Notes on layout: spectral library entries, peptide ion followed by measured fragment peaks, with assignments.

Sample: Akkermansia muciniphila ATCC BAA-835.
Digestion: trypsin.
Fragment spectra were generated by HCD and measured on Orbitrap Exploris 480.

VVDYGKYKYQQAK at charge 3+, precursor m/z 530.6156
{"mz": 696.351, "i": 100} y11²⁺
{"mz": 171.149, "i": 71} a2
{"mz": 745.885, "i": 50} y12²⁺
{"mz": 638.837, "i": 46} y10²⁺
{"mz": 928.488, "i": 30} y7
{"mz": 834.414, "i": 29}
{"mz": 129.102, "i": 27} y1-H2O
{"mz": 557.306, "i": 23} y9²⁺
{"mz": 199.144, "i": 17} b2
{"mz": 200.139, "i": 16} y2-H2O
{"mz": 186.123, "i": 15} int. GK
{"mz": 251.102, "i": 15} int. DY-CO
{"mz": 637.330, "i": 14} y5
{"mz": 765.427, "i": 14} y6
{"mz": 687.839, "i": 12} y11-NH3²⁺
{"mz": 1113.607, "i": 9} y9
{"mz": 136.076, "i": 9} imm Y
{"mz": 218.149, "i": 7} y2
{"mz": 409.213, "i": 7}
{"mz": 687.345, "i": 6} y11-H2O²⁺
{"mz": 147.112, "i": 6} y1
{"mz": 474.263, "i": 6} y4
{"mz": 528.795, "i": 6} y8²⁺
{"mz": 489.278, "i": 6}
{"mz": 627.275, "i": 5}
{"mz": 346.208, "i": 5} y3
{"mz": 314.171, "i": 5} b3
{"mz": 228.134, "i": 5}
{"mz": 479.245, "i": 5}
{"mz": 731.403, "i": 4}
{"mz": 737.371, "i": 4} y12-NH3²⁺
{"mz": 817.412, "i": 4}
{"mz": 417.709, "i": 4}
{"mz": 602.370, "i": 4}
{"mz": 130.086, "i": 4} y1-NH3
{"mz": 630.325, "i": 4} y10-NH3²⁺
{"mz": 279.097, "i": 4} int. DY
{"mz": 1056.587, "i": 3} y8
{"mz": 497.592, "i": 3} y12³⁺
{"mz": 215.101, "i": 3} int. VD
{"mz": 349.187, "i": 3} int. YGK
{"mz": 967.503, "i": 3}
{"mz": 609.272, "i": 3}
{"mz": 1174.542, "i": 3}
{"mz": 328.201, "i": 3}
{"mz": 329.182, "i": 3} y3-NH3
{"mz": 464.214, "i": 3} int. DYGK
{"mz": 512.248, "i": 3} int. YGKY
{"mz": 1245.578, "i": 2}
{"mz": 457.242, "i": 2} y4-NH3
{"mz": 736.877, "i": 2} y12-H2O²⁺
{"mz": 522.758, "i": 2}
{"mz": 911.466, "i": 2} y7-NH3
{"mz": 1046.496, "i": 2}
{"mz": 623.298, "i": 2}
{"mz": 720.363, "i": 2}
{"mz": 548.792, "i": 2} y9-NH3²⁺
{"mz": 175.119, "i": 2}
{"mz": 522.258, "i": 2}
{"mz": 629.830, "i": 2}
{"mz": 918.438, "i": 2}
{"mz": 726.343, "i": 2}
{"mz": 460.187, "i": 2}
{"mz": 782.385, "i": 2}
Certainty: 0.99

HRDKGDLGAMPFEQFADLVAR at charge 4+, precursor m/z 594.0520
{"mz": 541.263, "i": 100} b10²⁺
{"mz": 644.372, "i": 57} y6
{"mz": 120.081, "i": 53} imm F
{"mz": 791.440, "i": 44} y7
{"mz": 573.335, "i": 42} y5
{"mz": 663.324, "i": 42} b12²⁺
{"mz": 727.846, "i": 31} b13²⁺
{"mz": 791.874, "i": 31} b14²⁺
{"mz": 458.307, "i": 26} y4
{"mz": 475.743, "i": 26} b9²⁺
{"mz": 246.182, "i": 21}
{"mz": 671.867, "i": 18}
{"mz": 857.795, "i": 17}
{"mz": 185.165, "i": 17} int. LV-CO
{"mz": 1081.518, "i": 16} b10
{"mz": 102.055, "i": 16} imm E
{"mz": 129.102, "i": 14}
{"mz": 345.224, "i": 14} y3
{"mz": 589.789, "i": 13} b11²⁺
{"mz": 919.497, "i": 13} y8
{"mz": 895.487, "i": 13}
{"mz": 503.267, "i": 13}
{"mz": 101.071, "i": 12} imm Q
{"mz": 611.337, "i": 12}
{"mz": 374.169, "i": 12} int. PFE
{"mz": 758.075, "i": 11}
{"mz": 814.776, "i": 10}
{"mz": 217.133, "i": 10} int. PF-CO
{"mz": 597.804, "i": 10}
{"mz": 502.229, "i": 9} int. PFEQ
{"mz": 668.361, "i": 9}
{"mz": 902.475, "i": 8} y8-NH3
{"mz": 791.104, "i": 8}
{"mz": 662.328, "i": 8}
{"mz": 643.599, "i": 8}
{"mz": 175.119, "i": 8} y1
{"mz": 813.769, "i": 8}
{"mz": 213.159, "i": 8} int. LV
{"mz": 246.155, "i": 7} y2
{"mz": 245.129, "i": 7} int. PF
{"mz": 500.269, "i": 7}
{"mz": 858.113, "i": 7}
{"mz": 613.742, "i": 7}
{"mz": 649.323, "i": 7}
{"mz": 451.246, "i": 7} y8-H2O²⁺
{"mz": 776.068, "i": 7}
{"mz": 700.150, "i": 7}
{"mz": 527.266, "i": 7}
{"mz": 920.485, "i": 6}
{"mz": 639.097, "i": 6}
{"mz": 767.425, "i": 6}
{"mz": 240.098, "i": 6}
{"mz": 672.110, "i": 6}
{"mz": 1029.047, "i": 6}
{"mz": 851.463, "i": 6}
{"mz": 147.112, "i": 6}
{"mz": 243.133, "i": 6}
{"mz": 199.180, "i": 6}
{"mz": 650.343, "i": 6}
{"mz": 1013.507, "i": 6}
{"mz": 736.357, "i": 6}
{"mz": 716.435, "i": 5}
{"mz": 733.051, "i": 5}
{"mz": 726.357, "i": 5}
Certainty: 0.99

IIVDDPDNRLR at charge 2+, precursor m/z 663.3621
{"mz": 385.717, "i": 100} y6²⁺
{"mz": 443.230, "i": 31} y7²⁺
{"mz": 199.180, "i": 19} a2
{"mz": 227.175, "i": 15} b2
{"mz": 279.677, "i": 15}
{"mz": 770.426, "i": 15} y6
{"mz": 646.296, "i": 14}
{"mz": 175.119, "i": 12} y1
{"mz": 645.313, "i": 12}
{"mz": 1082.521, "i": 9} y9-NH3
{"mz": 558.347, "i": 9} y4
{"mz": 753.403, "i": 9} y6-NH3
{"mz": 550.277, "i": 8} y9²⁺
{"mz": 606.821, "i": 7} y10²⁺
{"mz": 129.102, "i": 7}
{"mz": 983.453, "i": 6} y8-NH3
{"mz": 852.430, "i": 5}
{"mz": 628.285, "i": 5}
{"mz": 654.856, "i": 5} p-H2O²⁺ isotope
{"mz": 136.075, "i": 5}
{"mz": 203.102, "i": 5}
{"mz": 618.330, "i": 5}
{"mz": 556.299, "i": 5} b5
{"mz": 619.306, "i": 5}
{"mz": 110.071, "i": 4}
{"mz": 1063.571, "i": 4}
{"mz": 1099.550, "i": 4} y9
{"mz": 654.359, "i": 4} p-H2O²⁺
{"mz": 377.204, "i": 3} y6-NH3²⁺
{"mz": 231.097, "i": 3}
{"mz": 752.418, "i": 3} y6-H2O
{"mz": 116.071, "i": 3}
{"mz": 765.403, "i": 3}
{"mz": 868.428, "i": 3} y7-NH3
{"mz": 1062.567, "i": 3}
{"mz": 614.321, "i": 3}
{"mz": 1000.487, "i": 3} y8
{"mz": 541.321, "i": 2} y4-NH3
{"mz": 433.215, "i": 2}
{"mz": 1151.605, "i": 2} b10
{"mz": 532.292, "i": 2}
{"mz": 1038.521, "i": 2} b9
{"mz": 330.130, "i": 2} int. VDD
{"mz": 885.456, "i": 2} y7
{"mz": 925.395, "i": 2}
{"mz": 979.495, "i": 2}
{"mz": 924.375, "i": 2}
{"mz": 1095.553, "i": 2}
{"mz": 500.742, "i": 2} y8²⁺
{"mz": 488.229, "i": 2}
{"mz": 1094.543, "i": 2}
{"mz": 965.516, "i": 2}
{"mz": 768.385, "i": 2} b7
{"mz": 288.202, "i": 2} y2
{"mz": 641.870, "i": 2}
{"mz": 414.180, "i": 2}
{"mz": 112.087, "i": 2} imm R-NH3
{"mz": 621.299, "i": 2}
{"mz": 531.790, "i": 2}
{"mz": 104.053, "i": 2}
{"mz": 1081.546, "i": 2} y9-H2O
{"mz": 548.279, "i": 2}
{"mz": 603.292, "i": 2}
{"mz": 1064.550, "i": 2}
Certainty: 0.99

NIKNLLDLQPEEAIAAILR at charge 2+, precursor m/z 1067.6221
{"mz": 1082.621, "i": 100} y10
{"mz": 129.102, "i": 44}
{"mz": 1438.793, "i": 37} y13
{"mz": 1210.684, "i": 37} y11
{"mz": 954.553, "i": 26} y17²⁺ isotope
{"mz": 1059.592, "i": 26}
{"mz": 1323.766, "i": 26} y12
{"mz": 1551.876, "i": 22} y14
{"mz": 200.139, "i": 21} a2
{"mz": 583.356, "i": 20} b5
{"mz": 1059.110, "i": 19} p-NH3²⁺
{"mz": 954.053, "i": 19} y17²⁺
{"mz": 228.134, "i": 18} b2
{"mz": 811.471, "i": 17} b7
{"mz": 1052.609, "i": 17} b9
{"mz": 1053.599, "i": 15}
{"mz": 1035.576, "i": 15} b9-NH3
{"mz": 470.268, "i": 14} b4
{"mz": 696.442, "i": 14} b6
{"mz": 1779.003, "i": 13} y16
{"mz": 356.230, "i": 13} b3
{"mz": 469.313, "i": 12} int. IKNL
{"mz": 924.564, "i": 11}
{"mz": 1046.536, "i": 11}
{"mz": 697.435, "i": 11}
{"mz": 175.119, "i": 11} y1
{"mz": 584.352, "i": 11}
{"mz": 543.361, "i": 10} y5
{"mz": 1665.940, "i": 10}
{"mz": 1168.957, "i": 9}
{"mz": 825.492, "i": 9}
{"mz": 1145.268, "i": 8}
{"mz": 566.329, "i": 8} b5-NH3
{"mz": 1046.862, "i": 8}
{"mz": 1050.574, "i": 7}
{"mz": 727.484, "i": 7} y7
{"mz": 977.570, "i": 7}
{"mz": 1193.658, "i": 7} y11-NH3
{"mz": 986.535, "i": 6}
{"mz": 925.547, "i": 6}
{"mz": 1085.254, "i": 6}
{"mz": 453.245, "i": 6} b4-NH3
{"mz": 679.410, "i": 6} b6-NH3
{"mz": 794.446, "i": 5} b7-NH3
{"mz": 1186.606, "i": 5}
{"mz": 1145.597, "i": 5}
{"mz": 1192.659, "i": 5} y11-H2O
{"mz": 120.081, "i": 5}
{"mz": 1664.981, "i": 5}
{"mz": 1169.609, "i": 5}
{"mz": 118.684, "i": 5}
{"mz": 1300.691, "i": 5}
{"mz": 948.491, "i": 5}
{"mz": 1168.615, "i": 5}
{"mz": 978.086, "i": 5}
{"mz": 1169.290, "i": 5}
{"mz": 1144.609, "i": 5}
{"mz": 401.288, "i": 5} y3
{"mz": 1278.665, "i": 5}
{"mz": 1182.611, "i": 5}
{"mz": 1002.526, "i": 5}
{"mz": 288.204, "i": 4} y2
{"mz": 472.324, "i": 4} y4
{"mz": 1016.067, "i": 4}
Certainty: 0.90